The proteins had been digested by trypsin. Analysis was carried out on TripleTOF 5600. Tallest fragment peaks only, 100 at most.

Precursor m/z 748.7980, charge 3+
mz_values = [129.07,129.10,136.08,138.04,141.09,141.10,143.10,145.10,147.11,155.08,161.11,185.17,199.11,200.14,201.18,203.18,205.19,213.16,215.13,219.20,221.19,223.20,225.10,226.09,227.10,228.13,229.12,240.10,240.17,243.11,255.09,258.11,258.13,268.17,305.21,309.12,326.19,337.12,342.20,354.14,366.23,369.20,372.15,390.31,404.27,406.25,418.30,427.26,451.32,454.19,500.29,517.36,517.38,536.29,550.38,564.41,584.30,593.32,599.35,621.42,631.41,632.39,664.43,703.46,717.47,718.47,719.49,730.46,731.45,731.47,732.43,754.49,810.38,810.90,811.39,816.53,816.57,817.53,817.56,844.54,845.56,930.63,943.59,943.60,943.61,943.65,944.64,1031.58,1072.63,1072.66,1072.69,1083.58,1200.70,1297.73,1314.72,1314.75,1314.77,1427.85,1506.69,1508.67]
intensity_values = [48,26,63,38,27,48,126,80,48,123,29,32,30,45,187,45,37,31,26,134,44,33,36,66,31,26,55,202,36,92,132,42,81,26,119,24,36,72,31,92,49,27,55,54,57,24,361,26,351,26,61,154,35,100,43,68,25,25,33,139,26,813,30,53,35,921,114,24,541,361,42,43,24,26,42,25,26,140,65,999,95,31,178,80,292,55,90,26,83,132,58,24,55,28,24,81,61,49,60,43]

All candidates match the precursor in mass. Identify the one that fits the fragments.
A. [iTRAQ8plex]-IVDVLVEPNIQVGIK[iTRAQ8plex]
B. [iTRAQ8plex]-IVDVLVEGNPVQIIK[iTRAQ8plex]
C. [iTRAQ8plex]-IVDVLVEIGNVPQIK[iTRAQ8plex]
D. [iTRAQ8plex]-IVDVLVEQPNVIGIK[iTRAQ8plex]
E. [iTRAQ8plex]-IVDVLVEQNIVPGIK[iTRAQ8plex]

The answer is [iTRAQ8plex]-IVDVLVEQNIVPGIK[iTRAQ8plex], option E. Tally of matched b and y ions: 10 for A, 9 for B, 9 for C, 11 for D and 15 for E.

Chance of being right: 99%
Matched peaks: 200.14 = int. NI-CO, 213.16 = int. VL, 228.13 = int. NI, 243.11 = int. QN, 258.11 = int. EQ, 305.21 = tag ion, 372.15 = int. EQN, 390.31 = a1, 418.30 = b1, 451.32 = y1, 517.36 = b2, 564.41 = y2, 621.42 = y3, 632.39 = b3, 703.46 = a4, 718.47 = y4, 731.45 = b4, 844.54 = b5, 930.63 = y6, 943.61 = b6, 1072.66 = b7, 1200.70 = b8, 1297.73 = b9-NH3, 1314.75 = b9, 1427.85 = b10